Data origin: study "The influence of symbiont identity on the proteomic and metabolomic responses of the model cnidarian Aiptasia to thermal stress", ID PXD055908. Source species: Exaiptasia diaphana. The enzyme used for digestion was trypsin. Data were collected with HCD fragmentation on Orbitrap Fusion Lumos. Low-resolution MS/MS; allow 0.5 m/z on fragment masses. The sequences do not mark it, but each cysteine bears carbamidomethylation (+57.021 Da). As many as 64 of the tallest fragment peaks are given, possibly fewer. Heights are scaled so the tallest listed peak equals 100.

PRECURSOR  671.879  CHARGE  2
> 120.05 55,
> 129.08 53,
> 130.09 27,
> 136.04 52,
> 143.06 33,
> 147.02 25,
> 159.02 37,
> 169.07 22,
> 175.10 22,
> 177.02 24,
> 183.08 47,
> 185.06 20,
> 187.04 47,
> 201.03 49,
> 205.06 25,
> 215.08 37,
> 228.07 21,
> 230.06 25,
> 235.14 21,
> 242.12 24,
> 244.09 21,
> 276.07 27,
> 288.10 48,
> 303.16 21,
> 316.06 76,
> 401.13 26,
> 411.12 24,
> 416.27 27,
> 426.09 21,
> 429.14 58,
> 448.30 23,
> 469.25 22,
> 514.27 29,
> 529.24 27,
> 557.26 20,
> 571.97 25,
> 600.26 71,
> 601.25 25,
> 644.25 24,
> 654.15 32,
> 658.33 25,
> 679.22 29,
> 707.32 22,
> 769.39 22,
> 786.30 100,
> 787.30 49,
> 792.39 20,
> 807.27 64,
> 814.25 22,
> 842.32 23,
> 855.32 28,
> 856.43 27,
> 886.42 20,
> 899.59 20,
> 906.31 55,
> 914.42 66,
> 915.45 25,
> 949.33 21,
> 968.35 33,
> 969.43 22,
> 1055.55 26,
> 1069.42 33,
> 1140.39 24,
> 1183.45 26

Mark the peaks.
- y1 +K, 147.02
- y2 +R, 303.16
- y3 +I, 416.27
- y4 +I, 529.24
- y5 +A, 600.26
- y6 +W, 786.30
- y7 +Q, 914.42
- y8(2+) +L, 514.27
- y9(2+) +D, 571.97
- b2 +(+42.01)-SA, 201.03
- b3 +D, 316.06
- b4 +L, 429.14
- b5 +Q, 557.26
- b7 +WA, 814.25
- y1-H2O, 129.08
- y6-NH3, 769.39
- b2-H2O, 183.08
- b4-H2O, 411.12
- a3, 288.10
- a4, 401.13
- immonium W, 159.02
- y5 iso1, 601.25
- y6 iso1, 787.30
- y7 iso1, 915.45

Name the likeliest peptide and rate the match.
1. (+42.01)-SADLQWAIIRK (confident, 99%)

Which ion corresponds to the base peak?
The identity of the m/z 786.30 peak is y6: the last 6 residues (WAIIRK), charge 1+.

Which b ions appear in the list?
b2, b3, b4, b5 and b7.

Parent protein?
Large ribosomal subunit protein eL28 (A0A913Y6Q7), residues 2 to 12.

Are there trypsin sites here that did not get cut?
Cleavage was missed after R10, for a total of 1.